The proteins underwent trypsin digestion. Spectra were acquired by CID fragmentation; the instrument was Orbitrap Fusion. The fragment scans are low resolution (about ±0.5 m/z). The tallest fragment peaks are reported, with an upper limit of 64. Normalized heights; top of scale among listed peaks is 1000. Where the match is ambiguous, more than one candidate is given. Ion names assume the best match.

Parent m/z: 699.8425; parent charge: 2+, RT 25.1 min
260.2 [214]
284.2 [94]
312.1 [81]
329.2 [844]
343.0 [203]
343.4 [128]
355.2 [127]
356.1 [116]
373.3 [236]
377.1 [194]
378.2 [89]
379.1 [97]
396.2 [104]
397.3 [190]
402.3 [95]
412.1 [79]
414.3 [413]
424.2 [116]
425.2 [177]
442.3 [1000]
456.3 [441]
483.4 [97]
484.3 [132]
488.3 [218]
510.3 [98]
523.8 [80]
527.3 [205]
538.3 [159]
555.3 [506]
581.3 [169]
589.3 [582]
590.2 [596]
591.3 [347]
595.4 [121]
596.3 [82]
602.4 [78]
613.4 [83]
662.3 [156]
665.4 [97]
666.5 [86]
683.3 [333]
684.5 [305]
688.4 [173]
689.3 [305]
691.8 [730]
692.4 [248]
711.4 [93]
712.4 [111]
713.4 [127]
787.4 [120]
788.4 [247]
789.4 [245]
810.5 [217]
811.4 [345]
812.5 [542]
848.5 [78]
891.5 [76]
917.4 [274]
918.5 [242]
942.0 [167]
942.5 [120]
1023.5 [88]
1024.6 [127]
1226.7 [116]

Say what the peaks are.
precursor-NH3^2	691.8
y5	589.3
b11^2	555.3
b8	810.5
y3	377.1
y6	688.4
b4	355.2
y7	787.4
b5	483.4
b7	711.4

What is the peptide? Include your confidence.
APADKEVVPDSDR (very strong, 99%)

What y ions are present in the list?
y3, y5, y6 and y7.

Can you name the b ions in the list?
b4, b5, b7, b8 and b11.

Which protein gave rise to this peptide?
H(+)-exporting diphosphatase (AB1Y20_003728, A0AB34J831), residues 603 to 615.